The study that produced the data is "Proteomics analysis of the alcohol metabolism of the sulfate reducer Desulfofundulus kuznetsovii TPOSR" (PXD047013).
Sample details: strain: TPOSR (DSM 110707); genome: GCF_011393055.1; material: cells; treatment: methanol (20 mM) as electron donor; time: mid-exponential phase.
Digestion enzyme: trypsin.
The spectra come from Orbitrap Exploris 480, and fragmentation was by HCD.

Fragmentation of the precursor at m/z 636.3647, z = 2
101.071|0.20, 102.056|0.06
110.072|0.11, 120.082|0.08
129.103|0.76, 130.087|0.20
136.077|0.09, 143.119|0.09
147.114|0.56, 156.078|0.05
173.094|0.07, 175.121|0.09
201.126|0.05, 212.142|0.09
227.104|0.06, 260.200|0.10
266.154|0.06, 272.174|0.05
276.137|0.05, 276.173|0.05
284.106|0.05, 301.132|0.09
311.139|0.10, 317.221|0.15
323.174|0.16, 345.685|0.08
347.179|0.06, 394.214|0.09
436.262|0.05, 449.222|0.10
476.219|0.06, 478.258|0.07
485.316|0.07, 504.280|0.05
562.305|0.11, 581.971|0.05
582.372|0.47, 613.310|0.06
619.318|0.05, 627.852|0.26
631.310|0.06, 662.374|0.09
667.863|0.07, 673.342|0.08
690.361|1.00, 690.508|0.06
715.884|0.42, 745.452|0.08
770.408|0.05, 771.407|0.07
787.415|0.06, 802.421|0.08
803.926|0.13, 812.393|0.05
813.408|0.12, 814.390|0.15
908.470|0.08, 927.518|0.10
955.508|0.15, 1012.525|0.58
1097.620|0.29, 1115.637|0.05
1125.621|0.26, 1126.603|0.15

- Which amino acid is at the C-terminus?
  Lysine (K)

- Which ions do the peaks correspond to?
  {"147.114": "y1 +K", "260.200": "y2 +I", "317.221": "y3 +G", "485.316": "y5 +PA", "582.372": "y6 +P", "1115.637": "y10", "449.222": "b3 +RYE", "562.305": "b4 +I", "690.361": "b5 +Q", "345.685": "b5^2+", "787.415": "b6 +P", "394.214": "b6^2+", "955.508": "b8 +PA", "478.258": "b8^2+", "1012.525": "b9 +G", "1125.621": "b10 +I", "129.103": "y1-H2O", "130.087": "y1-NH3", "1097.620": "y10-H2O", "673.342": "b5-NH3", "927.518": "a8", "627.852": "prec-NH3^2+", "266.154": "internal PPA", "323.174": "internal QPP", "436.262": "internal IQPP", "101.071": "imm(Q)", "102.056": "imm(E)", "136.077": "imm(Y)"}

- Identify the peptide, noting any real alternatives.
  #1 RYEIQPPAGIK - almost certain, 99%

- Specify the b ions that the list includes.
  b3, b4, b5, b6, b8, b9 and b10.

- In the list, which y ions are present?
  y1, y2, y3, y5, y6 and y10.

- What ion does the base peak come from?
  The peak at m/z 690.361 belongs to b5, i.e. the first 5 residues (RYEIQ), charge 1+.